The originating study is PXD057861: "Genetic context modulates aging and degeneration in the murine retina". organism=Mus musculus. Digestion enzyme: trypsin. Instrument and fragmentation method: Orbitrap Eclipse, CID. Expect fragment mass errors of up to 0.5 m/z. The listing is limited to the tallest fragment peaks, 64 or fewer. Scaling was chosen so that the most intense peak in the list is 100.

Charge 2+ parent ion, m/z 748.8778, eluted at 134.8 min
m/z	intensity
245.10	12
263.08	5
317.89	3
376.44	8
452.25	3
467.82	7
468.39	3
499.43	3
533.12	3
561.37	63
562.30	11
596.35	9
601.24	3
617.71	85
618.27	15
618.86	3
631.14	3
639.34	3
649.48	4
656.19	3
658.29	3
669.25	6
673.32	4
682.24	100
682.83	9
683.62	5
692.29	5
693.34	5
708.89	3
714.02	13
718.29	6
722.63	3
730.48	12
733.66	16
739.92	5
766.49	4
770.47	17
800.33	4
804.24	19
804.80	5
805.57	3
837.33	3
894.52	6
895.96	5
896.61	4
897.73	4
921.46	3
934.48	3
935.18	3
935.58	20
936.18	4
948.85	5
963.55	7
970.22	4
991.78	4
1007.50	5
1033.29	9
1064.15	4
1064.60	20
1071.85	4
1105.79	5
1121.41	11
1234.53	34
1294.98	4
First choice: (+304.21)-SIADLMEGLED
ID confidence: confident, 99%
Chemical formula: C57[13C]7H106N12[15N]2O24S | Calculated monoisotopic mass: 1495.7401 Da | Precursor error: +0.7 ppm | Backbone bonds with an ion: 6 of 10 | Specificity: one end was not made by the enzyme | Order not shown by the fragments: S1-A3, D4-L5, E10-D11
Fragment matches:
mz,ion
245.10,y2-18
263.08,y2
673.32,b4-18
693.34,y6
739.92,prec-18^2
804.24,b5
921.46,y8
935.58,b6
1064.60,b7
1121.41,b8
1234.53,b9